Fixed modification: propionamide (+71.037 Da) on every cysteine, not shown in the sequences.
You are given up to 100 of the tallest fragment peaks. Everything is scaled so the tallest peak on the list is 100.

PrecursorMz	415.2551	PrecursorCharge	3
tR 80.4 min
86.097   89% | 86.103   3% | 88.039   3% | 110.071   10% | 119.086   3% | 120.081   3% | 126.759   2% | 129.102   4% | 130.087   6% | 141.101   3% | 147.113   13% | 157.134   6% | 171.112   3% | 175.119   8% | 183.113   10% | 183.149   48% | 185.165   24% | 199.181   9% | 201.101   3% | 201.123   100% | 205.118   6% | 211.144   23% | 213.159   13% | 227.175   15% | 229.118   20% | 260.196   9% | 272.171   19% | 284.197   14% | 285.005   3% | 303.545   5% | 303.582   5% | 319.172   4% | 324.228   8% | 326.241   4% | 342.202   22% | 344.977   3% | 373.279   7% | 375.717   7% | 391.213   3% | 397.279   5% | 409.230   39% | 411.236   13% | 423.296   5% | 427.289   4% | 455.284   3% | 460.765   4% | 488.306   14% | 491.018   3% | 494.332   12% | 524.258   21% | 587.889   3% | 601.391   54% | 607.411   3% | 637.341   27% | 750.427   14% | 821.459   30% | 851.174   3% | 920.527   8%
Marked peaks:
imm L/I 86.10
imm D 88.04
imm H 110.07
VA internal 171.11
y1 175.12
a2 183.15
LV-CO internal 185.17
LL-CO internal 199.18
LD-CO internal 201.12
y3²⁺ 205.12
b2 211.14
LV internal 213.16
LL internal 227.18
LD internal 229.12
y2 272.17
LVA internal 284.20
y5²⁺ 319.17
b3 324.23
LLV internal 326.24
LLD internal 342.20
y6²⁺ 375.72
LLVA internal 397.28
y3 409.23
y7²⁺ 411.24
b4 423.30
y8²⁺ 460.77
b5 494.33
y4 524.26
b6 607.41
y5 637.34
y6 750.43
y7 821.46
y8 920.53
Assignment: PLLVALLDHPR
Conf.: 99%
Next best: none found
Modified residues: none | Monoisotopic mass: 1242.7448 Da | Organism: Bos taurus | Observed mass: 1242.743 Da | Specificity: one end was not made by the enzyme | Stretches of unproven order: P1-L2

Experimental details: Origin (species): Bos taurus. Recorded for this sample: strain: German Holstein; material: kidney cortex and medulla; medium: total mixed ration, 15% crude protein. The protease used was trypsin. The mass spectrometer was Q Exactive HF.